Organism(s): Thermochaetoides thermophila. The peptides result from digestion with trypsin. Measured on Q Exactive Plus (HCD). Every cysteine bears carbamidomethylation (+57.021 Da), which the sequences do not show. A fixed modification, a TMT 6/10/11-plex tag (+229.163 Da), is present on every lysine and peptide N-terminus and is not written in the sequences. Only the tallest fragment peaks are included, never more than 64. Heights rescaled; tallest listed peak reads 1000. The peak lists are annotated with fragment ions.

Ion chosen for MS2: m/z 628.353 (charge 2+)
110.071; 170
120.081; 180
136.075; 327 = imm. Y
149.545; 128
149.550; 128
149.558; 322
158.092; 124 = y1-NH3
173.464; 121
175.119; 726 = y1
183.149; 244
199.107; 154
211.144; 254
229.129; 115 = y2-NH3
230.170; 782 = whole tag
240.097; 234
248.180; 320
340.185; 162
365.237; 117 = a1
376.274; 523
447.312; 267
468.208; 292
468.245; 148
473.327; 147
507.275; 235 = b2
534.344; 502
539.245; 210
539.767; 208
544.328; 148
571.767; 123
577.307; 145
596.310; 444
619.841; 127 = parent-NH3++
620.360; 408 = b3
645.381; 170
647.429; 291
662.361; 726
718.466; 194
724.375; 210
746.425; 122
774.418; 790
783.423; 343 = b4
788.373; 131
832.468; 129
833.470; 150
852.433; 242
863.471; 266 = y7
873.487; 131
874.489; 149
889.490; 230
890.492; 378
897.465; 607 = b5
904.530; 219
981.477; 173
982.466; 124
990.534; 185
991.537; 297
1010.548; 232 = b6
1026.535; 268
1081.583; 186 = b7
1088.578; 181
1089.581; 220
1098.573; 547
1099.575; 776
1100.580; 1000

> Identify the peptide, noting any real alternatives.
  YNLYNLAR [99%]

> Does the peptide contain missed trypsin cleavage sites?
It has none.

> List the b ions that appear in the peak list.
b2, b3, b4, b5, b6 and b7.